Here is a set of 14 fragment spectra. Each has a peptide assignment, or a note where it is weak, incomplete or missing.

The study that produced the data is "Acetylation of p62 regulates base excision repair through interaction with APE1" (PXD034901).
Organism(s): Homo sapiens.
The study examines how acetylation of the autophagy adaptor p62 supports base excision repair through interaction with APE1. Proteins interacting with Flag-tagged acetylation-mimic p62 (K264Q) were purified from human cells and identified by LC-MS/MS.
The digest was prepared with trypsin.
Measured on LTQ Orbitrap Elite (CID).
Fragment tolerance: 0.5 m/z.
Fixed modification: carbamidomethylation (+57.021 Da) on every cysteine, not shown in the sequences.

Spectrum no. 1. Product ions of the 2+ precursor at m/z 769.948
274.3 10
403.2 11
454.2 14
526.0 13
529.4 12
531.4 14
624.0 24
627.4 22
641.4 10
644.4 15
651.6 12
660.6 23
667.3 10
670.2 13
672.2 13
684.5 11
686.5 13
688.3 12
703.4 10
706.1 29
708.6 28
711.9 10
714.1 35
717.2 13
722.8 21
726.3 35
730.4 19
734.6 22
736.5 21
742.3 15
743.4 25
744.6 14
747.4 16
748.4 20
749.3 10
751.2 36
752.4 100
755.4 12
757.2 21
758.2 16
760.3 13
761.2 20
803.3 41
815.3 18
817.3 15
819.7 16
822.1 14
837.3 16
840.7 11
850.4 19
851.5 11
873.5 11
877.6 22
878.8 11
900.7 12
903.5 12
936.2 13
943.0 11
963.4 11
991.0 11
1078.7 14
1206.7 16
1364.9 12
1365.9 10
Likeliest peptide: [Formyl]-NVIVLQTVLQEVR
Est. probability: 85%
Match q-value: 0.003; Precursor neutral mass: 1537.881 Da; Order not shown by the fragments: N1-V4, L5-T7
Interpreted peaks: [(274.3, "y2"), (403.2, "y3"), (454.2, "b4"), (531.4, "y4"), (627.4, "y5-NH3"), (644.4, "y5"), (743.4, "y6"), (761.2, "precursor-H2O^2"), (877.6, "b8-H2O"), (1364.9, "b12"), (1365.9, "b12+i")]

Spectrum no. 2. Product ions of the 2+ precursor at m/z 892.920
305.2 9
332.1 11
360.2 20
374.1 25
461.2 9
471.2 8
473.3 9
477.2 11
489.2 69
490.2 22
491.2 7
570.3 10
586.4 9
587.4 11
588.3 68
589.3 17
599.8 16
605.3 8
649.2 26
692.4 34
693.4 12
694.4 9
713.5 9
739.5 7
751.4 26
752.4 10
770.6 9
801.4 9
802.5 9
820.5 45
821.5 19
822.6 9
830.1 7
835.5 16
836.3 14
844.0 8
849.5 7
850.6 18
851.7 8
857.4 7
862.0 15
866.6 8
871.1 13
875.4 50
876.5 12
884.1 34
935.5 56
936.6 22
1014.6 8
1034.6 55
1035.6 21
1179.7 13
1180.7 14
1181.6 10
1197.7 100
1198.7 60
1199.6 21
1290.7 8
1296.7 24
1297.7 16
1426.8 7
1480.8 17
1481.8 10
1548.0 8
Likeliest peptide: [Formyl]-SPFEVYVDKSQGDASK
Est. probability: 90%
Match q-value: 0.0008; Precursor neutral mass: 1783.825 Da; Order not shown by the fragments: P2-F3, G12-D13, A14-K16
Interpreted peaks: [(305.2, "y3"), (332.1, "a3"), (360.2, "b3"), (461.2, "a4"), (471.2, "b4-H2O"), (477.2, "y5"), (489.2, "b4"), (490.2, "b4+i"), (570.3, "b5-H2O"), (587.4, "y6-H2O"), (588.3, "b5"), (589.3, "b5+i"), (605.3, "y6"), (649.2, "y12^2"), (692.4, "y7"), (693.4, "y7+i"), (713.5, "y13^2"), (751.4, "b6"), (752.4, "b6+i"), (820.5, "y8"), (821.5, "y8+i"), (835.5, "y15^2"), (850.6, "b7"), (851.7, "b7+i"), (884.1, "precursor-H2O^2"), (935.5, "y9"), (936.6, "y9+i"), (1034.6, "y10"), (1035.6, "y10+i"), (1197.7, "y11"), (1198.7, "y11+i"), (1290.7, "b11-H2O"), (1296.7, "y12"), (1297.7, "y12+i"), (1480.8, "b13"), (1481.8, "b13+i")]

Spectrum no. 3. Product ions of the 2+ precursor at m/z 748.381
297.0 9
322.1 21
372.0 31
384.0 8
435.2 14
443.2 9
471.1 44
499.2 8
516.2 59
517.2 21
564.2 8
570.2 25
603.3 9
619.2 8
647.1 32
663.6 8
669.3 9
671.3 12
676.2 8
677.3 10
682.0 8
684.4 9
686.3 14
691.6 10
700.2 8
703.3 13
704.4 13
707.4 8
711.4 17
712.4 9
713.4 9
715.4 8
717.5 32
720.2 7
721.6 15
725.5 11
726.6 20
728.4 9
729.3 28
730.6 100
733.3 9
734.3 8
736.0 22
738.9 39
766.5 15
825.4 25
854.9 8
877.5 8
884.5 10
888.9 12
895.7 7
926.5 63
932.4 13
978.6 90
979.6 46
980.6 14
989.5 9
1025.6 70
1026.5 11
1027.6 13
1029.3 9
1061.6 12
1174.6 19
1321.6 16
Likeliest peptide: no peptide assigned
Precursor neutral mass: 1494.747 Da

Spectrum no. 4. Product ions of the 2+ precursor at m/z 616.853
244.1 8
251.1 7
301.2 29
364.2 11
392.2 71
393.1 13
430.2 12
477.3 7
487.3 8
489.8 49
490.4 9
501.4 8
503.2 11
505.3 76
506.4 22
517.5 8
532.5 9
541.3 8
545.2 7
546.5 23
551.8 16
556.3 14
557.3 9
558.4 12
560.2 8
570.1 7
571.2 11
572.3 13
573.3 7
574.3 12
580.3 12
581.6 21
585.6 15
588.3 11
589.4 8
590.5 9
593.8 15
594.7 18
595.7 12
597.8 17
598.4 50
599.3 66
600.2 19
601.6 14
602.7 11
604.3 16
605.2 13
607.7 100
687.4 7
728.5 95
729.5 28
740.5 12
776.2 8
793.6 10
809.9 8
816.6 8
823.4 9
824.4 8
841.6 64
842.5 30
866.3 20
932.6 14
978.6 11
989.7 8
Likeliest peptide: [Formyl]-ILHLLGQEGPK
Est. probability: 85%
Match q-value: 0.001; Precursor neutral mass: 1231.691 Da; Order not shown by the fragments: L5-G6, P10-K11
Interpreted peaks: [(244.1, "y2"), (301.2, "y3"), (364.2, "a3"), (392.2, "b3"), (393.1, "b3+i"), (430.2, "y4"), (477.3, "a4"), (487.3, "b4-H2O"), (489.8, "y9^2"), (505.3, "b4"), (506.4, "b4+i"), (541.3, "y5-NH3"), (546.5, "y10^2"), (558.4, "y5"), (607.7, "precursor-H2O^2"), (728.5, "y7"), (729.5, "y7+i"), (841.6, "y8"), (842.5, "y8+i"), (932.6, "b8"), (978.6, "y9"), (989.7, "b9")]

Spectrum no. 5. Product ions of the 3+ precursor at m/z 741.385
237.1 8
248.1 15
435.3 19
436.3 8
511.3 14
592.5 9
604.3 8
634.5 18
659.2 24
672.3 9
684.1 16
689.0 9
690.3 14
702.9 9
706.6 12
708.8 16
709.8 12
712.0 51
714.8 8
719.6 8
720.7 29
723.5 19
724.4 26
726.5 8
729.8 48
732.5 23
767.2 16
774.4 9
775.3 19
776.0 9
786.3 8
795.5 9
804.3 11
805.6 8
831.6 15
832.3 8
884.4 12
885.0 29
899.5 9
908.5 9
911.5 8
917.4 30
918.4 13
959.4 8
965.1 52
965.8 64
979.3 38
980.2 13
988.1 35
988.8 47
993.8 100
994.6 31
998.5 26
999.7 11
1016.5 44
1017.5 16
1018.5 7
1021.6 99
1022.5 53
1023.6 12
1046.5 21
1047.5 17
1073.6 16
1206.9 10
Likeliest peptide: [Formyl]-AHGPGLEGGLVGKPAEFTIDTK
Est. probability: 85%
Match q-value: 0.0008; Precursor neutral mass: 2221.133 Da; Order not shown by the fragments: A1-H2, P4-L6, P14-E16, F17-D20, T21-K22
Interpreted peaks: [(237.1, "b2"), (248.1, "y2"), (511.3, "y9^2"), (592.5, "b13-H2O^2 or y17^3"), (659.2, "b20^3"), (672.3, "b7-H2O"), (690.3, "b7"), (724.4, "y6"), (767.2, "y15^2"), (786.3, "b9-H2O"), (804.3, "b9"), (831.6, "y16^2"), (899.5, "b10-H2O"), (917.4, "b10"), (918.4, "b10+i"), (965.1, "y19^2"), (979.3, "b20-H2O^2"), (988.1, "b20^2"), (993.8, "y20^2"), (998.5, "b11-H2O"), (999.7, "b11-H2O+i"), (1016.5, "b11"), (1017.5, "b11+i"), (1021.6, "y9"), (1022.5, "y9+i"), (1073.6, "b12")]

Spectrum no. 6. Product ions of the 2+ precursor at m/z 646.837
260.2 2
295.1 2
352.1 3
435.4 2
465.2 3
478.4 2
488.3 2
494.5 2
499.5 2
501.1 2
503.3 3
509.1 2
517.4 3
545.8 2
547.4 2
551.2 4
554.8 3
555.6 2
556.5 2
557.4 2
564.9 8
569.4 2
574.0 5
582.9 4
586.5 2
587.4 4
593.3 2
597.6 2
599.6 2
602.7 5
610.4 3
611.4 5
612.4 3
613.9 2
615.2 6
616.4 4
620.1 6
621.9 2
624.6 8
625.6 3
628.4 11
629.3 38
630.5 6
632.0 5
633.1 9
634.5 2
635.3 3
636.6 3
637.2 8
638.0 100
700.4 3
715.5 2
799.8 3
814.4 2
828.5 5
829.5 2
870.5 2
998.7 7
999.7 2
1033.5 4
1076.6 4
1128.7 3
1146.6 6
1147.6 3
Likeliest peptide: [Formyl]-HEGLKNYYLK
Est. probability: 85%
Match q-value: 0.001; Precursor neutral mass: 1291.659 Da; Order not shown by the fragments: H1-E2
Interpreted peaks: [(260.2, "y2"), (295.1, "b2"), (352.1, "b3"), (465.2, "b4"), (569.4, "y4-NH3"), (586.5, "y4"), (593.3, "b5"), (638.0, "precursor-H2O^2"), (700.4, "y5"), (828.5, "y6"), (829.5, "y6+i"), (870.5, "b7"), (998.7, "y8"), (999.7, "y8+i"), (1033.5, "b8"), (1128.7, "b9-H2O"), (1146.6, "b9"), (1147.6, "b9+i")]

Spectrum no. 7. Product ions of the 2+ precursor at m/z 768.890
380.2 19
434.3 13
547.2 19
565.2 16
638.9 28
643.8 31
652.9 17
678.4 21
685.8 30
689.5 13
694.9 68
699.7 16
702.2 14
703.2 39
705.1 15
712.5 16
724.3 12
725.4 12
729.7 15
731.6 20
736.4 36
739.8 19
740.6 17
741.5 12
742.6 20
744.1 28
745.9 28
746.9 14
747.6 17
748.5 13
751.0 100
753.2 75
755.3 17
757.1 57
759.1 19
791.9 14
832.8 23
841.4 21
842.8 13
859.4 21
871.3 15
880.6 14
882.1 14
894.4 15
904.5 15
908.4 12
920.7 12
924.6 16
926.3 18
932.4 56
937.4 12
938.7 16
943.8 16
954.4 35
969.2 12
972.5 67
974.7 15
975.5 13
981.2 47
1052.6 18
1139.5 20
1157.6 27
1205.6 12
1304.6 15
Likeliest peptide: EMAGDNKLLGQFTL
Est. probability: 99%
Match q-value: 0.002; Precursor neutral mass: 1535.765 Da; Cleavage: one end was not made by the enzyme; Order not shown by the fragments: E1-M2, G4-L8, G10-Q11, T13-L14
Interpreted peaks: [(380.2, "y3"), (547.2, "y5-H2O"), (565.2, "y5"), (638.9, "y12^2"), (678.4, "y6"), (841.4, "b8-H2O"), (859.4, "b8"), (954.4, "b9-H2O"), (972.5, "b9"), (1139.5, "b11-H2O"), (1157.6, "b11"), (1205.6, "y11"), (1304.6, "b12")]

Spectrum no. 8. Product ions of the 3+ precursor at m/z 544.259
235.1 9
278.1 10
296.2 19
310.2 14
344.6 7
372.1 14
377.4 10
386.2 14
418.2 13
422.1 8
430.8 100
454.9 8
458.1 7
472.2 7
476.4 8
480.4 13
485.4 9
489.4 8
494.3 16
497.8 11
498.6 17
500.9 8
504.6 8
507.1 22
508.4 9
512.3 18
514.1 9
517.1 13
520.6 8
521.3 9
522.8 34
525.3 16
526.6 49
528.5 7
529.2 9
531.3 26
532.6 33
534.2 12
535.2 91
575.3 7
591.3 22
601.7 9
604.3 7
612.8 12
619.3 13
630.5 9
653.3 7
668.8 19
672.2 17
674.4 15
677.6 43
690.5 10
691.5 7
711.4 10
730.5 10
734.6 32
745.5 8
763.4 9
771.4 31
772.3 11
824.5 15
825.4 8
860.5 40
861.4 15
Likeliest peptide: YNEQHVPGS[Formyl]PFTAR
Est. probability: 80%
Lower-ranked matches: YNEQHVPGSPFT[Formyl]AR - 5%
The fragments leave the site open.
Precursor neutral mass: 1629.755 Da
Interpreted peaks (first sequence): [(278.1, "b2"), (386.2, "b6^2"), (430.8, "y8^2"), (480.4, "y9^2"), (494.3, "y4"), (535.2, "b4"), (591.3, "y5"), (612.8, "y11^2"), (672.2, "b5"), (677.6, "y12^2"), (734.6, "y13^2"), (763.4, "y7"), (771.4, "b6"), (772.3, "b6+i"), (860.5, "y8"), (861.4, "y8+i")]

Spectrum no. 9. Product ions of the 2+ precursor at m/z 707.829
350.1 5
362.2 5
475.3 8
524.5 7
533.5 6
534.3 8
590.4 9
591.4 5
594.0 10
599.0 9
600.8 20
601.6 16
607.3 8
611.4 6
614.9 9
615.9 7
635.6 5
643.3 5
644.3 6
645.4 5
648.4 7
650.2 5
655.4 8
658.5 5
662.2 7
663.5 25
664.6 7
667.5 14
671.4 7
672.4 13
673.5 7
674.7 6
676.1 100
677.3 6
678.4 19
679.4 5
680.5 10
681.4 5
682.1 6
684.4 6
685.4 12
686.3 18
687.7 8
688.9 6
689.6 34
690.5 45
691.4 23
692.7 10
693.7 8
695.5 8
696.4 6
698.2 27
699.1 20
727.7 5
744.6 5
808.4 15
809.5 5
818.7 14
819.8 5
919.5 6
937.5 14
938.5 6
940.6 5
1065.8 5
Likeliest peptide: [Formyl]-SAYQEAM[Oxidation]DISKK
Est. probability: 35%
Precursor neutral mass: 1413.643 Da
Interpreted peaks: [(350.1, "b3"), (362.2, "y3"), (475.3, "y4"), (590.4, "y5"), (607.3, "b5"), (614.9, "y10^2"), (678.4, "b6"), (679.4, "b6+i"), (808.4, "y7"), (809.5, "y7+i"), (919.5, "y8-H2O"), (937.5, "y8"), (938.5, "y8+i")]

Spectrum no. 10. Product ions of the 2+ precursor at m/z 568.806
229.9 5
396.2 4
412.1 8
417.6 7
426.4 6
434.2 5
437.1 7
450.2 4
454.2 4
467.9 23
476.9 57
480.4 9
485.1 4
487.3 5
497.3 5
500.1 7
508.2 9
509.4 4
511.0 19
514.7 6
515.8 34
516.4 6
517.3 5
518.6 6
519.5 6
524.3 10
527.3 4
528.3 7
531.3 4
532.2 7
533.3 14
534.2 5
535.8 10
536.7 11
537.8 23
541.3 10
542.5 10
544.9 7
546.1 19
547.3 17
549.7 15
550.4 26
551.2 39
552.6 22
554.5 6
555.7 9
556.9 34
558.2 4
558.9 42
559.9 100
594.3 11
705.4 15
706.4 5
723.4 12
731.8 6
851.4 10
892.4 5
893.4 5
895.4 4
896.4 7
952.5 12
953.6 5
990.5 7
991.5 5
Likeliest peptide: ALTQT[Formyl]GGPHVK
Est. probability: 85%
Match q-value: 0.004; Precursor neutral mass: 1135.597 Da; Order not shown by the fragments: P8-V10
Interpreted peaks: [(396.2, "b4-H2O"), (426.4, "y8^2"), (467.9, "y9-H2O^2"), (476.9, "y9^2"), (480.4, "y4"), (524.3, "y10-H2O^2"), (533.3, "y10^2"), (559.9, "precursor-H2O^2"), (594.3, "y6"), (705.4, "y7-H2O"), (723.4, "y7"), (851.4, "y8"), (952.5, "y9"), (953.6, "y9+i"), (990.5, "b10"), (991.5, "b10+i")]

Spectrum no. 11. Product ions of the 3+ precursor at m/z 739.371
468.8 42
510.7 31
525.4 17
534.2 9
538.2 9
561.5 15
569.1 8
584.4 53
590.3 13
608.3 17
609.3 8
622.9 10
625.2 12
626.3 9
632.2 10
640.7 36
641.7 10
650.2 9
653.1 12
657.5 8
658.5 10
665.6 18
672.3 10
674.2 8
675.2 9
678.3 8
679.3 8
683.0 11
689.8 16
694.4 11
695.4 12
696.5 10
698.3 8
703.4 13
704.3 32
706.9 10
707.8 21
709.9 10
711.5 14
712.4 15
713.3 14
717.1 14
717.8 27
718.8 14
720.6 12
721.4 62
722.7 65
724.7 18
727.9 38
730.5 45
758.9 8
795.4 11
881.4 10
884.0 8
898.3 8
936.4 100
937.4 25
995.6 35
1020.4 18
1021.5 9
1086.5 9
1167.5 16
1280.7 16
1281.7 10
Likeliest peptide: [Formyl]-RPTPQDSPIFLPVDDTSFR
Est. probability: 45%
Lower-ranked matches: RPTPQDS[Formyl]PIFLPVDDTSFR - 10%
The fragments leave the site open.
Precursor neutral mass: 2215.091 Da
Interpreted peaks (first sequence): [(468.8, "y8^2"), (510.7, "b9^2"), (525.4, "y9^2"), (584.4, "b10^2"), (608.3, "b5"), (609.3, "b5+i"), (625.2, "y5"), (640.7, "b11^2"), (704.3, "y12^2"), (936.4, "y8"), (937.4, "y8+i"), (1020.4, "b9"), (1167.5, "b10"), (1280.7, "b11"), (1281.7, "b11+i")]

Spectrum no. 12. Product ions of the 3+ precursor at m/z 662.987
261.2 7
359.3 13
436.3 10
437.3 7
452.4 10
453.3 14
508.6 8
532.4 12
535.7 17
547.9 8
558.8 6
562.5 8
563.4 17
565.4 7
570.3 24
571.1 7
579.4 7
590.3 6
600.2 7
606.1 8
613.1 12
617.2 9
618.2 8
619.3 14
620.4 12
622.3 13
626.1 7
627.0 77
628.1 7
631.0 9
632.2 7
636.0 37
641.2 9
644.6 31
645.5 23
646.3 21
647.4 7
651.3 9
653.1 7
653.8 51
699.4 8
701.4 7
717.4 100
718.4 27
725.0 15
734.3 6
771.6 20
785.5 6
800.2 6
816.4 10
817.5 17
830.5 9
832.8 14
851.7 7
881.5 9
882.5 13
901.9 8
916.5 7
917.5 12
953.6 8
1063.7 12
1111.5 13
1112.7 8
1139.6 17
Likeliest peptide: [Formyl]-HTAM[Oxidation]VSWGGVSIPNSPFR
Est. probability: 35%
Precursor neutral mass: 1985.939 Da
Interpreted peaks: [(359.3, "y6^2"), (535.7, "b10^2"), (570.3, "b11-H2O^2"), (579.4, "b11^2"), (627.0, "b12-H2O^2"), (636.0, "b12^2"), (699.4, "y6-H2O"), (717.4, "y6"), (718.4, "y6+i"), (830.5, "y7"), (917.5, "y8"), (1139.6, "b11-H2O")]

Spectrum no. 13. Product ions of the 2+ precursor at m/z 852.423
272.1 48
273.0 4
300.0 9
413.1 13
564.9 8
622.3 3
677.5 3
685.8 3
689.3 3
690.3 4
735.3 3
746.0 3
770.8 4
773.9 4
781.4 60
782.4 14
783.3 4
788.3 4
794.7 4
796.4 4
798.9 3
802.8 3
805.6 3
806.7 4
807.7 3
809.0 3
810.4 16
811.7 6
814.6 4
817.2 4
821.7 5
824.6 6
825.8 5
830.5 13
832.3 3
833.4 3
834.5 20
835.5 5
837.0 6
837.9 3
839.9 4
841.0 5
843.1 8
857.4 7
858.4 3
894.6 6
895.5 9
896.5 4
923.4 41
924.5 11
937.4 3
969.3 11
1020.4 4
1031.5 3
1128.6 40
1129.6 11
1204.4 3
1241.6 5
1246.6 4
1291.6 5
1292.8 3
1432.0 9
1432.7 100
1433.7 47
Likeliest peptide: [Formyl]-EAALYPHLPPEADPR
Est. probability: 85%
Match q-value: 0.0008; Precursor neutral mass: 1702.831 Da; Order not shown by the fragments: P10-E11, A12-D13, P14-R15
Interpreted peaks: [(272.1, "a3 or y2"), (300.0, "b3"), (413.1, "b4"), (564.9, "y10^2"), (773.9, "y14^2"), (781.4, "y7"), (782.4, "y7+i"), (810.4, "b7"), (843.1, "precursor-H2O^2"), (894.6, "y8"), (895.5, "a8"), (923.4, "b8"), (924.5, "b8+i"), (1020.4, "b9"), (1031.5, "y9"), (1128.6, "y10"), (1129.6, "y10+i"), (1246.6, "b11"), (1291.6, "y11"), (1432.7, "b13"), (1433.7, "b13+i")]

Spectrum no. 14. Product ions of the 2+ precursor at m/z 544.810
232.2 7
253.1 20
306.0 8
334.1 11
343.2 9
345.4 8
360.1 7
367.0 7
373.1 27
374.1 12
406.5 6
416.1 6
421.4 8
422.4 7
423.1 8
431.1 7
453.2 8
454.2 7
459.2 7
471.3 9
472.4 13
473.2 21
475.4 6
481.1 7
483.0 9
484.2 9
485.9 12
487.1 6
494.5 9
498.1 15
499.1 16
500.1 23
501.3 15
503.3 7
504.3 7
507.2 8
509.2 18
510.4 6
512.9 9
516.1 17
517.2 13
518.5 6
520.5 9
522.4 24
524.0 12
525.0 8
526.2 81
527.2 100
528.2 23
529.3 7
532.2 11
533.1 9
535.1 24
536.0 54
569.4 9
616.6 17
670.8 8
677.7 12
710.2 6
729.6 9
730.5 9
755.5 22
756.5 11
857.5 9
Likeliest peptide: [Formyl]-M[Oxidation]ALLATVLGR
Est. probability: 70%
Precursor neutral mass: 1087.605 Da
Interpreted peaks: [(232.2, "y2"), (345.4, "y3"), (360.1, "b3"), (473.2, "b4"), (526.2, "b5-H2O"), (536.0, "precursor-H2O^2"), (729.6, "y7"), (857.5, "b8")]